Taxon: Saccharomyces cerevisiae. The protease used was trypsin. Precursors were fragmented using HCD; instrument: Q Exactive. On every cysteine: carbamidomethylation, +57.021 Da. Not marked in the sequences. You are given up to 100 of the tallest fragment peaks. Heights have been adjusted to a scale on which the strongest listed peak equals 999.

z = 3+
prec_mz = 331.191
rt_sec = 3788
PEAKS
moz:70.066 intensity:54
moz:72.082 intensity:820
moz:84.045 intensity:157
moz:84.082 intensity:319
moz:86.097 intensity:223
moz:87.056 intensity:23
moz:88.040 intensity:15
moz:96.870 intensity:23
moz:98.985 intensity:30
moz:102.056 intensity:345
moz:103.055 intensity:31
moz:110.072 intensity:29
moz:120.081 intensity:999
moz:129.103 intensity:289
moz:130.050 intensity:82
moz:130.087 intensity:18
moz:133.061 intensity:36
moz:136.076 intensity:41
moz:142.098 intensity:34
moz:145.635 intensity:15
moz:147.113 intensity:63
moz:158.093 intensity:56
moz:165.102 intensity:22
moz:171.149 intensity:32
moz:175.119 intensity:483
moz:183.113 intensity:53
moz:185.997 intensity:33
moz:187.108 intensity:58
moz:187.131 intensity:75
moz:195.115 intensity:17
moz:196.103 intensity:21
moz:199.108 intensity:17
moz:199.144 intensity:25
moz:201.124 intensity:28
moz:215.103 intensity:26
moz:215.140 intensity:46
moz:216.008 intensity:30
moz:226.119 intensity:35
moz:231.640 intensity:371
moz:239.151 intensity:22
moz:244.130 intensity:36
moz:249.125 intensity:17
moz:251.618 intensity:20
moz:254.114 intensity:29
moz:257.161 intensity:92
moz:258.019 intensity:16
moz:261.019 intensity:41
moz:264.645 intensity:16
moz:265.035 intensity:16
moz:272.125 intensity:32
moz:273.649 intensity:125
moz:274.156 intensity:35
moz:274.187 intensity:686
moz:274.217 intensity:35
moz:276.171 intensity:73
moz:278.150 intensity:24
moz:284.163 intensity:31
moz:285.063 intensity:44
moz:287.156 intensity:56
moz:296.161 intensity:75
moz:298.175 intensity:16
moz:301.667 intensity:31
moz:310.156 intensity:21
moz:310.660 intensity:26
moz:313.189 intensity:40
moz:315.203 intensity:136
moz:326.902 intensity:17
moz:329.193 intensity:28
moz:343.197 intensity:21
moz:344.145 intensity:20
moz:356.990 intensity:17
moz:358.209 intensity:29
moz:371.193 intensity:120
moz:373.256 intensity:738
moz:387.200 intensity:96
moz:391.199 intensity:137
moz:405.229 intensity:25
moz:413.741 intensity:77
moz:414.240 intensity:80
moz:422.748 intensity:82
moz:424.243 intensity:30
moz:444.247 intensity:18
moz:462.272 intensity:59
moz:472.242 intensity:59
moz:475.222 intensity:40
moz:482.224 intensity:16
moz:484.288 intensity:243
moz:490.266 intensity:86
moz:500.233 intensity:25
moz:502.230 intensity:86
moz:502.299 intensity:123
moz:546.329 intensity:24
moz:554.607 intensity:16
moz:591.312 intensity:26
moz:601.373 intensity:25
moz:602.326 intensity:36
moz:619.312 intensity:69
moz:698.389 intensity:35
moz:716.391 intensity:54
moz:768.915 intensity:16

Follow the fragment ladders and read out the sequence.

Neutral precursor mass: 990.551 Da, from m/z 331.191 at charge 3+.

y series, reading in from the C-terminus, initial value water plus a proton (19.018):
y1 175.119: +156.101 = R
y2 274.187: +99.068 = V
y3 373.256: +99.069 = V
y4 502.299: +129.043 = E
y5 601.373: +99.074 = V
y6 716.391: +115.018 = D
Last y -> MH+ (whole peptide): 275.17 = possibly F + K (order not shown)

b series, reading in from the N-terminus, initial value a proton (1.007):
b2 276.171: +275.164 = possibly F + K (order not shown)
b3 391.199: +115.028 = D
b4 490.266: +99.067 = V
b5 619.312: +129.046 = E
Mass difference, last b ion to MH+ minus H2O: 354.24 = an unassigned stretch

Reading, N- to C-terminus: <gap 275.164>DVEVVR (unresolved stretches are given as masses).

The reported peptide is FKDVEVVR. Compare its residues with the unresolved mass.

Gap 275.164 -> FK (275.163)
Total: 990.550 Da calculated, 990.551 Da from the precursor.

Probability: 99%
Peak identities: 72.082 imm(V) | 84.045 imm(E-18) | 84.082 imm(K-17) | 88.040 imm(D) | 102.056 imm(E) | 120.081 imm(F) | 158.093 y1-17 | 171.149 internal VV-28 | 175.119 y1 | 187.108 internal DV-28 | 187.131 y3(2+) | 196.103 b3(2+) | 199.144 internal VV | 215.103 internal DV | 244.130 internal KD | 257.161 y2-17 | 274.187 y2 | 276.171 b2 | 310.156 b5(2+) | 343.197 internal KDV | 344.145 internal DVE | 373.256 y3 | 391.199 b3 | 413.741 y7-18(2+) | 414.240 y7-18(2+) iso1 | 422.748 y7(2+) | 462.272 a4 | 472.242 internal KDVE | 484.288 y4-18 | 490.266 b4 | 502.299 y4 | 591.312 a5 | 601.373 y5 | 619.312 b5 | 698.389 y6-18 | 716.391 y6